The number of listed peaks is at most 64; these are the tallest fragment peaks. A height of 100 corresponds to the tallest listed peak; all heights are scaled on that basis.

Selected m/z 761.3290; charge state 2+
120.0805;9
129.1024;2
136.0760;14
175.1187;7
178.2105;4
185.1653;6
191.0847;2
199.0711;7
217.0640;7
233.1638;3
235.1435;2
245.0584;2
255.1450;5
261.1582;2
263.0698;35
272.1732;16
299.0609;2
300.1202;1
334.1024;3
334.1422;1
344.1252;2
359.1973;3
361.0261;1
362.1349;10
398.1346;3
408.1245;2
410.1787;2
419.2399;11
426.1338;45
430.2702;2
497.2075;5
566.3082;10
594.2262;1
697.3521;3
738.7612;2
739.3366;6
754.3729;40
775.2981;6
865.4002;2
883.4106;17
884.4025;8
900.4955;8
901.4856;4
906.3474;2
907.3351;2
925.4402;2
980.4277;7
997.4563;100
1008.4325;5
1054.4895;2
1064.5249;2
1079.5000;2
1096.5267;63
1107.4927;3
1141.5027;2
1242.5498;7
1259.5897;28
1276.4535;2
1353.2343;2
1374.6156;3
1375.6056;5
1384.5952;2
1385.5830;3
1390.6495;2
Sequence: M[+15.9949]DYVNEGMFFPR
Match confidence: almost certain, 99%
Molecular formula: C68H96N16O20S2 | Precursor error: +0.4 ppm | Share of listed intensity explained: 78% | Bonds covered: 11 of 11 | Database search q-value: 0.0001 | From protein: Motile sperm domain-containing protein 2-like (LOC113508904, A0A7E5X5J5) | Precursor neutral mass: 1520.643 Da | Order not fixed by the main ion series: none
Identified fragments: {"175.1187": "y1 +R", "272.1732": "y2 +P", "419.2399": "y3 +F", "566.3082": "y4 +F", "697.3521": "y5 +M", "754.3729": "y6 +G", "883.4106": "y7 +E", "997.4563": "y8 +N", "1096.5267": "y9 +V", "1259.5897": "y10 +Y", "1374.6156": "y11 +D", "263.0698": "b2 +M[+15.9949]D", "426.1338": "b3 +Y", "255.1450": "y2-NH3", "865.4002": "y7-H2O", "980.4277": "y8-NH3", "1079.5000": "y9-NH3", "199.0711": "b2-CH4SO", "245.0584": "b2-H2O", "362.1349": "b3-CH4SO", "408.1245": "b3-H2O", "398.1346": "a3", "120.0805": "imm. F", "136.0760": "imm. Y"}

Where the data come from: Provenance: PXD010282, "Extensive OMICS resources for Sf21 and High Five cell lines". The study's record names Spodoptera frugiperda and Trichoplusia ni. Sample conditions: strain: High Five; material: cells; extract: tryptic peptides, high pH reversed-phase prefractionated; method: MaxQuant Andromeda peak list, HCD FTMS. The enzyme used for digestion was trypsin. Note that fragments of known charge are reported as if singly charged.